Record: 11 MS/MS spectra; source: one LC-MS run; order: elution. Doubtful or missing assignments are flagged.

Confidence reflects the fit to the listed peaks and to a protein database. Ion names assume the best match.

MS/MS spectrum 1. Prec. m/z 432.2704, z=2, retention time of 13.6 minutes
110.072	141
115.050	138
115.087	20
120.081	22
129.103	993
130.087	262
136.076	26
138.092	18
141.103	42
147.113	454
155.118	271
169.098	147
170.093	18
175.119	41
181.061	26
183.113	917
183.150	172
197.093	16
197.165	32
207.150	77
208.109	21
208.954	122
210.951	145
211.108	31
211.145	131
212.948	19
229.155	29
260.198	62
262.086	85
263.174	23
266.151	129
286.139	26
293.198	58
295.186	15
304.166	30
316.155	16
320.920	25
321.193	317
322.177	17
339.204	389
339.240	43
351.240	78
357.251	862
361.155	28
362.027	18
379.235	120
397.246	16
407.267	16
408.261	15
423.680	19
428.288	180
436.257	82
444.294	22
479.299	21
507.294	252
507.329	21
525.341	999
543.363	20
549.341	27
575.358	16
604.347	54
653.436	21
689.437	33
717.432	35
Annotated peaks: 147.113 y1 +K | 260.198 y2 +I | 357.251 y3 +P | 428.288 y4 +A | 525.341 y5 +P | 263.174 y5^2+ | 653.436 y6 +K | 211.108 b2 +N[-17.0265]L | 339.204 b3 +K | 436.257 b4 +P | 507.294 b5 +A | 604.347 b6 +P | 717.432 b7 +I | 129.103 y1-H2O | 130.087 y1-NH3 | 339.240 y3-H2O | 321.193 b3-H2O | 322.177 b3-NH3 | 183.113 a2 | 408.261 a4 | 479.299 a5 | 689.437 a7 | 141.103 PA-CO internal | 169.098 PA internal | 183.150 PI-CO internal | 211.145 PI internal | 266.151 PAP internal | 379.235 PAPI internal
Top candidate: N[-17.0265]LKPAPIK, favoured

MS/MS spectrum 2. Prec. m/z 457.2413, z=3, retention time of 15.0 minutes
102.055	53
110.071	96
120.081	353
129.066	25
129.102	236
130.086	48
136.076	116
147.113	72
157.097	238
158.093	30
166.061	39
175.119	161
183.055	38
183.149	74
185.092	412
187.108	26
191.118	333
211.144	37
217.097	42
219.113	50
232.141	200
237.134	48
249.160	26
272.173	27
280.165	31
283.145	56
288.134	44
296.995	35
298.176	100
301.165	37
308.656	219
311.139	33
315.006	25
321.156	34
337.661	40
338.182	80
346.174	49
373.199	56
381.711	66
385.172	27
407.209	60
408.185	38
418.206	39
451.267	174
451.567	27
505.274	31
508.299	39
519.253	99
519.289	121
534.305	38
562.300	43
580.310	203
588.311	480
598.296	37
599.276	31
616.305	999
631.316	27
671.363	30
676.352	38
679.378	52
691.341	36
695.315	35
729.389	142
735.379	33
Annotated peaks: 175.119 y1 +R | 338.182 y2 +Y | 451.267 y3 +L | 580.310 y4 +E | 679.378 y5 +V | 691.341 b5 | 346.174 b5^2+ | 158.093 y1-NH3 | 321.156 y2-NH3 | 562.300 y4-H2O | 301.165 b2-H2O | 337.661 b5-NH3^2+ | 451.567 precursor-NH3^3+ | 102.055 Imm-E | 136.076 Imm-Y
Top candidate: KW[+3.9949]KEDVELYR, probable

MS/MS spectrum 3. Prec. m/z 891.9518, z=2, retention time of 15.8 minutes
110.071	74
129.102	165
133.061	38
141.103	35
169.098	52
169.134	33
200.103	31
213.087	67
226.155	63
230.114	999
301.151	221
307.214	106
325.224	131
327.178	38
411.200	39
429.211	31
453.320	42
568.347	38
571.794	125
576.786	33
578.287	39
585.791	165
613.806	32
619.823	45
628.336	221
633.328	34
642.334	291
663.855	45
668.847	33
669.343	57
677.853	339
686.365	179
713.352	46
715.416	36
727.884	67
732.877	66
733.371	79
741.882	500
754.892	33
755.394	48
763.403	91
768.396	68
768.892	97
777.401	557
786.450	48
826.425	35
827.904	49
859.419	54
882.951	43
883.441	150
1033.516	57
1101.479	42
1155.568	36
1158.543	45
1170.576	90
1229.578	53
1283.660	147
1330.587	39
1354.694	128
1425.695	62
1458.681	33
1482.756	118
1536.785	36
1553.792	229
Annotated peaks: 133.061 y1 +N | 230.114 y2 +P | 301.151 y3 +A | 429.211 y4 +Q | 1330.587 y12 | 1458.681 y13 +K | 827.904 y15^2+ +PV | 226.155 b2 +KP | 325.224 b3 +V | 453.320 b4 +K | 568.347 b5 +D | 715.416 b6 +F | 786.450 b7 +A | 1033.516 b9 +SC[+57.0215] | 1170.576 b10 +H | 585.791 b10^2+ | 1283.660 b11 +L | 642.334 b11^2+ | 1354.694 b12 +A | 677.853 b12^2+ | 1482.756 b13 +Q | 741.882 b13^2+ | 1553.792 b14 +A | 777.401 b14^2+ | 213.087 y2-NH3 | 411.200 y4-H2O | 733.371 y7-NH3 | 307.214 b3-H2O | 576.786 b10-H2O^2+ | 633.328 b11-H2O^2+ | 668.847 b12-H2O^2+ | 669.343 b12-NH3^2+ | 732.877 b13-H2O^2+ | 768.396 b14-H2O^2+ | 768.892 b14-NH3^2+ | 882.951 precursor-H2O^2+ | 883.441 precursor-NH3^2+ | 141.103 AP-CO internal | 169.098 AP internal | 200.103 AQ internal | 110.071 Imm-H
Top candidate: KPVKDFASC[+57.0215]HLAQAPN, secure

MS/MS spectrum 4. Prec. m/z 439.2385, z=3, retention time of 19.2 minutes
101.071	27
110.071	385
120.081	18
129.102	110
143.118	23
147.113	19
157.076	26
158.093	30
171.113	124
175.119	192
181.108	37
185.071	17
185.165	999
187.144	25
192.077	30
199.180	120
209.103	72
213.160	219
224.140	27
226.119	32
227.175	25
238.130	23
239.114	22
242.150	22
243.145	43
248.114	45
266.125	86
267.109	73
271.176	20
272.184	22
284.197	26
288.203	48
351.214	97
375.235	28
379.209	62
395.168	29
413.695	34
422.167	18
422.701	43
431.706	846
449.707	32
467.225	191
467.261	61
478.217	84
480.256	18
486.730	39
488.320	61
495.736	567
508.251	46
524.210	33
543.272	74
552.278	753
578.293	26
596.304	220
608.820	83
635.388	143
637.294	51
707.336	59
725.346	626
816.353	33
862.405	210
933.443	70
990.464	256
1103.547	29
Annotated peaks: no ion series assigned
Top candidate: none found

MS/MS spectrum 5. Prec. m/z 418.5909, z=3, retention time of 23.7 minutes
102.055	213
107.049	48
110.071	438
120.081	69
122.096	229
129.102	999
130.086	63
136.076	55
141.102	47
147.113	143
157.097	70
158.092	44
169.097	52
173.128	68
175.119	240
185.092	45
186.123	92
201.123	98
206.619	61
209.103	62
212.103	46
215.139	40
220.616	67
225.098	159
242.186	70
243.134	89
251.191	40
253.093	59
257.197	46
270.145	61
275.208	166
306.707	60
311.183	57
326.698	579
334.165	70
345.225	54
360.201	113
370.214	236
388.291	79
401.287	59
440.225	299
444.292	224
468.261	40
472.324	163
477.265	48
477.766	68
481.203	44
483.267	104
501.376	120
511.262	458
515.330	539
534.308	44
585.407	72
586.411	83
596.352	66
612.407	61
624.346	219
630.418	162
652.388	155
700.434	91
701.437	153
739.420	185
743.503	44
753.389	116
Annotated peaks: 147.113 y1 +K | 275.208 y2 +K | 388.291 y3 +I | 501.376 y4 +L | 251.191 y4^2+ | 630.418 y5 +E | 743.503 y6 +L | 311.183 b2 +[+26.0157]-RQ | 440.225 b3 +E | 220.616 b3^2+ | 511.262 b4 +A | 624.346 b5 +L | 753.389 b6 +E | 129.102 y1-H2O | 130.086 y1-NH3 | 257.197 y2-H2O | 612.407 y5-H2O | 306.707 y5-H2O^2+ | 212.103 b3-NH3^2+ | 483.267 a4 | 596.352 a5 | 102.055 Imm-E
Top candidate: [+26.0157]-RQEALELIKK, favoured

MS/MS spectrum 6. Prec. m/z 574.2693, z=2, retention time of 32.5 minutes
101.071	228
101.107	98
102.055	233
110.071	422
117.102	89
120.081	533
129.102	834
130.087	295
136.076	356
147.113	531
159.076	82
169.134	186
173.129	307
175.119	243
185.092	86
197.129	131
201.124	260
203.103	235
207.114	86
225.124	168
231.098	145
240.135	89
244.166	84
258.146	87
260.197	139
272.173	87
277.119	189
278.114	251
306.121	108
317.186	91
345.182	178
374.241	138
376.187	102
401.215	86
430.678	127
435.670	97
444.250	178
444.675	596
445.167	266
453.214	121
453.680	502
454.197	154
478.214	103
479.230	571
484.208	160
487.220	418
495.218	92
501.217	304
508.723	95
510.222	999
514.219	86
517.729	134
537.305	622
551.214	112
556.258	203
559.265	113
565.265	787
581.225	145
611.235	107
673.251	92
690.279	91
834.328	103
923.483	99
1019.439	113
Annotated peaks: 147.113 y1 +K | 260.197 y2 +L | 374.241 y3 +N | 537.305 y4 +Y | 690.279 y5 +D[+37.9469] | 834.328 y7 +SG | 517.729 y9^2+ +SI | 201.124 b2 +LS | 611.235 b6 | 129.102 y1-H2O | 130.087 y1-NH3 | 673.251 y5-NH3 | 508.723 y9-H2O^2+ | 173.129 a2 | 565.265 precursor-H2O^2+ | 240.135 ISG-H2O internal | 258.146 ISG internal | 101.107 Imm-K | 136.076 Imm-Y
Top candidate: LSISGDYNLK with a calcium ion in place of two protons (+37.947 Da); the site is not settled, probable

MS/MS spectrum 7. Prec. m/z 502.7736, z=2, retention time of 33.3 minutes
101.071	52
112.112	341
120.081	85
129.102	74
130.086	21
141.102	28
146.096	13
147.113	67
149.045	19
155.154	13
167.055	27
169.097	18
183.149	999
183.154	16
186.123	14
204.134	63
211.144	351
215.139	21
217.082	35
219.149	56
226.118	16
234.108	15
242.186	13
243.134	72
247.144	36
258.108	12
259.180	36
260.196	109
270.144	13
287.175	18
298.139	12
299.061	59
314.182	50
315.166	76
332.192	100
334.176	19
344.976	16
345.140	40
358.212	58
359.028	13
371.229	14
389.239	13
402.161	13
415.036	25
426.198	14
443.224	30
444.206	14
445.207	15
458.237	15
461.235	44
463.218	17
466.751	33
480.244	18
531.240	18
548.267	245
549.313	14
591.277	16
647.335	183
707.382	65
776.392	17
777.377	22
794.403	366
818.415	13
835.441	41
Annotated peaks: 147.113 y1 +K | 204.134 y2 +G | 332.192 y3 +Q | 461.235 y4 +E | 548.267 y5 +S | 647.335 y6 +V | 794.403 y7 +F | 211.144 b2 +[+26.0157]-AL | 358.212 b3 +F | 129.102 y1-H2O | 130.086 y1-NH3 | 186.123 y2-H2O | 314.182 y3-H2O | 315.166 y3-NH3 | 443.224 y4-H2O | 444.206 y4-NH3 | 531.240 y5-NH3 | 776.392 y7-H2O | 777.377 y7-NH3 | 183.149 a2 | 217.082 SE internal | 219.149 FV-CO internal | 247.144 FV internal | 258.108 EQ internal | 334.176 FVS internal | 345.140 SEQ internal | 402.161 SEQG internal | 463.218 FVSE internal | 101.071 Imm-Q | 120.081 Imm-F
Top candidate: [+26.0157]-ALFVSEQGK, favoured

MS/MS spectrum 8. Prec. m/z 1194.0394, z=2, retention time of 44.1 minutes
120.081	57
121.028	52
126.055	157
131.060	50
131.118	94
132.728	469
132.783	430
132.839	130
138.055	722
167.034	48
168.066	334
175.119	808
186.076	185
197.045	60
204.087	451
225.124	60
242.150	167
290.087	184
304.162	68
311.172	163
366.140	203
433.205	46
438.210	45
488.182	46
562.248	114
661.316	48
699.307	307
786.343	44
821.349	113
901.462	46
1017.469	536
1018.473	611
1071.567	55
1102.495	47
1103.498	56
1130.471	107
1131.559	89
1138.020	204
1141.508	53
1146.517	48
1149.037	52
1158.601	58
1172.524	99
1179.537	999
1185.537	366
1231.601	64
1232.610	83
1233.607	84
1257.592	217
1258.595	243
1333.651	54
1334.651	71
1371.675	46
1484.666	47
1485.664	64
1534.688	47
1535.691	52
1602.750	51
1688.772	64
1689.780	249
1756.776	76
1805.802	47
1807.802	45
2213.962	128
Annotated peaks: 175.119 y1 +R | 1257.592 y10 | 1688.772 y14 | 699.307 b7 | 786.343 b8 +S | 1484.666 b14 | 438.210 b5-NH3 | 1185.537 precursor-NH3^2+ | 1258.595 y10 13C | 1485.664 b14 13C
Top candidate: [+26.0157]-SGAGREDSAC[+57.0215]IPWAYYSTVDR, outside chance

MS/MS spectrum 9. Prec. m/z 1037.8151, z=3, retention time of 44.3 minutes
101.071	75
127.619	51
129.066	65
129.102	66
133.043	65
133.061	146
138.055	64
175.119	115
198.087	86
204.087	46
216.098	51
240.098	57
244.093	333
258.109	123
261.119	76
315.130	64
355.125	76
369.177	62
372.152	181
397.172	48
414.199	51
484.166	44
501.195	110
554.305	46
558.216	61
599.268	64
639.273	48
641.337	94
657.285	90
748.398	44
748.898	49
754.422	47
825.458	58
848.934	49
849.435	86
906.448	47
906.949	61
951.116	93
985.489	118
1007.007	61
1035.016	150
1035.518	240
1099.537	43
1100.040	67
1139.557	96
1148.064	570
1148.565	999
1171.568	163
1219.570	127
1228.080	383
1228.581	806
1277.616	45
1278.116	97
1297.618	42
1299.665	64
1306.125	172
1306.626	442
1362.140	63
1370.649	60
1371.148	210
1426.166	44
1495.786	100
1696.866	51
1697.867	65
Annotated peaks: 175.119 y1 +R | 554.305 y4 +HLE | 641.337 y5 +S | 754.422 y6 +L | 825.458 y7 +A | 985.489 y8 +C[+57.0215] | 1171.568 y9 +W | 1299.665 y10 +K | 1495.786 y12 +PV | 748.398 y12^2+ | 1696.866 y14 +NS | 848.934 y14^2+ | 906.448 y15^2+ +D | 1035.016 y18^2+ +GSI | 1099.537 y19^2+ +E | 1148.064 y20^2+ +P | 1228.080 y21^2+ +C[+57.0215] | 1277.616 y22^2+ +V | 1306.125 y23^2+ +G | 1370.649 y24^2+ +E | 244.093 b2 +N[+0.9840]Q | 372.152 b3 +Q | 501.195 b4 +E | 558.216 b5 +G | 657.285 b6 +V | 1139.557 y20-NH3^2+ | 1219.570 y21-NH3^2+ | 1297.618 y23-NH3^2+ | 1362.140 y24-NH3^2+ | 1426.166 y25-NH3^2+ | 355.125 b3-NH3 | 484.166 b4-NH3 | 639.273 b6-H2O | 216.098 a2 | 240.098 QE-H2O internal | 258.109 QE internal | 315.130 QEG internal | 414.199 QEGV internal | 599.268 PEGSID internal | 101.071 Imm-Q | 133.043 Imm-C(cam) | 748.898 y12^2+ 13C | 849.435 y14^2+ 13C | 906.949 y15^2+ 13C | 1035.518 y18^2+ 13C | 1100.040 y19^2+ 13C | 1148.565 y20^2+ 13C | 1228.581 y21^2+ 13C | 1278.116 y22^2+ 13C | 1306.626 y23^2+ 13C | 1697.867 y14 13C
Top candidate: N[+0.9840]QQEGVC[+57.0215]PEGSIDNSPVKWC[+57.0215]ALSHLER, favoured; NQ[+0.9840]QEGVC[+57.0215]PEGSIDNSPVKWC[+57.0215]ALSHLER, outside chance

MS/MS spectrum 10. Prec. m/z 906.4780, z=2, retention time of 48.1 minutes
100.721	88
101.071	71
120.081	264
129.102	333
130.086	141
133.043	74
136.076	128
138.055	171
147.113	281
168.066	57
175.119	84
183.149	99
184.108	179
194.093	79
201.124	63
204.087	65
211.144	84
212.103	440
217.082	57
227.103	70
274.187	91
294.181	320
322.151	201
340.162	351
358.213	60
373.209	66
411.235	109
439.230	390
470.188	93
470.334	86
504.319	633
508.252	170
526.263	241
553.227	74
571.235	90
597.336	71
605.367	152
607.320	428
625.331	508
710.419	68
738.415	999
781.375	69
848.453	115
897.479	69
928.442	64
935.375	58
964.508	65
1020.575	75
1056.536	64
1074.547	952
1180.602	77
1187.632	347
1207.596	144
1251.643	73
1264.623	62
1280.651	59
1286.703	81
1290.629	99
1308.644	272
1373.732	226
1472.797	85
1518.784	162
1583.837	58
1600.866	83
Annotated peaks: 147.113 y1 +K | 294.181 y2 +F | 504.319 y4 +PL | 605.367 y5 +T | 848.453 y8 +GGE | 1074.547 y10 +PE | 1187.632 y11 +L | 1286.703 y12 +V | 1373.732 y13 +S | 1472.797 y14 +V | 1600.866 y15 +Q | 212.103 b2 +QT[-18.0106] | 340.162 b3 +Q | 439.230 b4 +V | 526.263 b5 +S | 625.331 b6 +V | 738.415 b7 +L | 964.508 b9 +PE | 1207.596 b12 +GGE | 1308.644 b13 +T | 1518.784 b15 +PL | 129.102 y1-H2O | 130.086 y1-NH3 | 1056.536 y10-H2O | 1583.837 y15-NH3 | 194.093 b2-H2O | 322.151 b3-H2O | 508.252 b5-H2O | 607.320 b6-H2O | 1290.629 b13-H2O | 101.071 a1 | 184.108 a2 | 411.235 a4 | 597.336 a6 | 710.419 a7 | 1280.651 a13 | 897.479 precursor-H2O^2+ | 183.149 LP-CO internal | 211.144 LP internal | 227.103 PE internal | 358.213 PLF internal | 470.188 PEGGE internal | 571.235 PEGGET internal | 120.081 Imm-F
Top candidate: QT[-18.0106]QVSVLPEGGETPLFK, favoured; T[-18.0106]QQVSVLPEGGETPLFK, outside chance

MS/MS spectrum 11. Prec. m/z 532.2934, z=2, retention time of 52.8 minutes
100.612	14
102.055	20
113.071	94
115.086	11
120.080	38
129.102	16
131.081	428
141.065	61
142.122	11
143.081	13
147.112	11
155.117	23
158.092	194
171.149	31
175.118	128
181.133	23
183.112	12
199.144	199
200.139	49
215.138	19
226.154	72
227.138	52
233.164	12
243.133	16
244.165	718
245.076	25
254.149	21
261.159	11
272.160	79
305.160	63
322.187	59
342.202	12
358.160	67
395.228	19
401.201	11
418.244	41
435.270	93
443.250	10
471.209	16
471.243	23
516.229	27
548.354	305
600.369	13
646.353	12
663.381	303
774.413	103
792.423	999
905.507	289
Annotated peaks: 175.118 y1 +R | 322.187 y2 +F | 435.270 y3 +L | 548.354 y4 +I | 663.381 y5 +D | 792.423 y6 +E | 905.507 y7 +L | 272.160 b2 +[+57.0215]-TL | 401.201 b3 +E | 516.229 b4 +D | 158.092 y1-NH3 | 305.160 y2-NH3 | 418.244 y3-NH3 | 646.353 y5-NH3 | 774.413 y6-H2O | 254.149 b2-H2O | 131.081 a1 | 244.165 a2 | 215.138 LE-CO internal | 233.164 LF-CO internal | 243.133 LE internal | 245.076 ED internal | 261.159 LF internal | 342.202 DIL internal | 358.160 LED internal | 471.243 LEDI internal | 102.055 Imm-E | 120.080 Imm-F
Top candidate: [+57.0215]-TLEDILFR, probable

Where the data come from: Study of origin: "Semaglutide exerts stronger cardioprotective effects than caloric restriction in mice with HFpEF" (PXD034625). The sample under study is from Mus musculus. Aged female mice were fed a high-fat diet with angiotensin II infusion to model HFpEF, then treated with semaglutide, vehicle or pair feeding, and compared with chow controls. Left ventricle and plasma proteomes were measured. Conditions of this sample: material: blood plasma. Proteins were digested with trypsin. Which fragmentation method? HCD.